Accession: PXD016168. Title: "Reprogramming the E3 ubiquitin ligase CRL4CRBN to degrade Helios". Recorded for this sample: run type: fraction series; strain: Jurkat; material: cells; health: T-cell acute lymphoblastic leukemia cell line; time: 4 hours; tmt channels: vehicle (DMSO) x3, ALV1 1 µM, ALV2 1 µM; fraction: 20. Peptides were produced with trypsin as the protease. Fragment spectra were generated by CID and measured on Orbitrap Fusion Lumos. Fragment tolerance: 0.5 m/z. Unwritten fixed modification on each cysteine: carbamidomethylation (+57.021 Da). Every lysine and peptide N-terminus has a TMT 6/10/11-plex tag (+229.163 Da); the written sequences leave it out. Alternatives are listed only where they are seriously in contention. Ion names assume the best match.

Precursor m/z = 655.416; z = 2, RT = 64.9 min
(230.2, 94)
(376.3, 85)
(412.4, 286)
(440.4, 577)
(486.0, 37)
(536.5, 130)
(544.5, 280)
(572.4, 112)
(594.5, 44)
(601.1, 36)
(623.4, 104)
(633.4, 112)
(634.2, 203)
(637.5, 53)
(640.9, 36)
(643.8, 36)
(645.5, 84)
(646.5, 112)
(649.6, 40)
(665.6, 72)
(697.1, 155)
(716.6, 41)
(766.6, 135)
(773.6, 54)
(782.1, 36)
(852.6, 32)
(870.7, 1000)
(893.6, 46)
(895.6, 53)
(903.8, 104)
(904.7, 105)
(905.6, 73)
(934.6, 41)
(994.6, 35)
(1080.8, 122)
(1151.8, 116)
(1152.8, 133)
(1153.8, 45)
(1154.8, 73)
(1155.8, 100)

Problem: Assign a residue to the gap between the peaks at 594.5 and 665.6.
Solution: With a residue mass of 71.0, alanine (A) matches the gap of 71.1.

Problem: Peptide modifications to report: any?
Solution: No reportable modification.

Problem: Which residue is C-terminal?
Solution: Lysine (K)

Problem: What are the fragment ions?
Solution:
- 870.7: y7+
- 440.4: b2+
- 412.4: a2+
- 544.5: y3+
- 766.6: b6+
- 646.5: p-H2O++
- 376.3: y1+
- 645.5: y4+
- 665.6: b5+
- 773.6: y6+
- 637.5: a5+
- 594.5: b4+
- 934.6: b8+
- 716.6: y5+
- 852.6: y7-H2O+

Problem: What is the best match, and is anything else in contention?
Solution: PLPGATPAK 0.99

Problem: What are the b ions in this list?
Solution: b2, b4, b5, b6 and b8.

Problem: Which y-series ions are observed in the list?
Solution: y1, y3, y4, y5, y6 and y7.

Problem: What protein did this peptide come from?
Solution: tRNA selenocysteine 1-associated protein 1 (TRNAU1AP, Q9NX07), residues 69 to 77.

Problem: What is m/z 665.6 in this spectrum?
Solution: Ion: b5+. m/z: 665.6. Corresponds to the first 5 residues (PLPGA), charge 1+.